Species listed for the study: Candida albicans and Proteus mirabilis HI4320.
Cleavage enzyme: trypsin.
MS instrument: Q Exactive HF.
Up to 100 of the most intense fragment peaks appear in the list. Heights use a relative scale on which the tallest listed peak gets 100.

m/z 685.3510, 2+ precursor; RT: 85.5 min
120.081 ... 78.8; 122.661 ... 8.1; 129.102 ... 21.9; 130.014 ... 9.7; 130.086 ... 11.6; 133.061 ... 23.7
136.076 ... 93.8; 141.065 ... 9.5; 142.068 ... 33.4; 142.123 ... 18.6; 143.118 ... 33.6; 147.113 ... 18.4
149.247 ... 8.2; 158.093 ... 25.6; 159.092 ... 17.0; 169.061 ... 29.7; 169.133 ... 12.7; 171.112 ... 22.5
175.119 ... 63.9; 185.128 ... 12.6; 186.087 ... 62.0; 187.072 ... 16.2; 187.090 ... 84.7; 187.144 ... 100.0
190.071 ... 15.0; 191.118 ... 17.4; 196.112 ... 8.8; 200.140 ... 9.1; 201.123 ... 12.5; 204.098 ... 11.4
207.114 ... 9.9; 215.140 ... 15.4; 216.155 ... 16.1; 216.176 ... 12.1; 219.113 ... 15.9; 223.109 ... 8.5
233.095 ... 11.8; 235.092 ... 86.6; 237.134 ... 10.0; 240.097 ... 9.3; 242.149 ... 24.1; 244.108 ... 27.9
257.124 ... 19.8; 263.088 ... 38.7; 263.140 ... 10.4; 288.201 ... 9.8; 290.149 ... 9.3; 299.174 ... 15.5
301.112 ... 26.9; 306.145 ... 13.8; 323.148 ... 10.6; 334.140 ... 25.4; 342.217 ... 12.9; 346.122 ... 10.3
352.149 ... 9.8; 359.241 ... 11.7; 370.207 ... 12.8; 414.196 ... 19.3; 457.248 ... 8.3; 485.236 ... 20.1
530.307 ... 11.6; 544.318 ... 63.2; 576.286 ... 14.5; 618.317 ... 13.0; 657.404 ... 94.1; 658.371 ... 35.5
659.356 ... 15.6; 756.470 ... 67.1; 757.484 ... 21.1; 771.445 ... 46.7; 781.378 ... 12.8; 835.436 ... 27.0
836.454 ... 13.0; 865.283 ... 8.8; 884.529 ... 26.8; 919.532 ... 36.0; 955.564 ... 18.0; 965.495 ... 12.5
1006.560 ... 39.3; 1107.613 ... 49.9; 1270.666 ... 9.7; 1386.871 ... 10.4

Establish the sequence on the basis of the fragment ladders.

The precursor is at m/z 685.3510, its charge is 2+, and its neutral mass is 1368.687 Da.

y ions in order from the C-terminus, measured from water plus a proton (19.018):
y1 175.119: +156.101 = R
y2 288.201: +113.082 = L/I
y3 359.241: +71.040 = A
y5 544.318: +185.077 = a gap, perhaps A + N, or G + Q
y6 657.404: +113.086 = L/I
y7 756.470: +99.066 = V
y8 919.532: +163.062 = Y
y9 1006.560: +87.028 = S
y10 1107.613: +101.053 = T
Subtracting the last y ion from MH+: 262.08 = a gap, perhaps D + F, or D + M(+15.99), or M + M

Putting the steps together: <262.08>TSYVL<185.077>ALR. This is not a full sequence. L stands for leucine or isoleucine, which have the same mass.

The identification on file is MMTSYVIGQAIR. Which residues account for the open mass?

MM weighs 262.081, for the gap of 262.08.
GQ weighs 185.080, for the gap of 185.077.
Peptide mass: 1368.689 Da (calculated).

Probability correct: 0.99
Matched peaks: 657.404 is y6 | 136.076 is immonium Y | 235.092 is a2 | 756.470 is y7 | 175.119 is y1 | 544.318 is y5 | 1107.613 is y10 | 1006.560 is y9 | 263.088 is b2 | 919.532 is y8 | 158.093 is y1-NH3 | 334.140 is internal TSY-H2O | 257.124 is internal GQA | 342.217 is y3-NH3 | 370.207 is internal IGQA | 359.241 is y3 | 346.122 is b3-H2O | 288.201 is y2 | 352.149 is internal TSY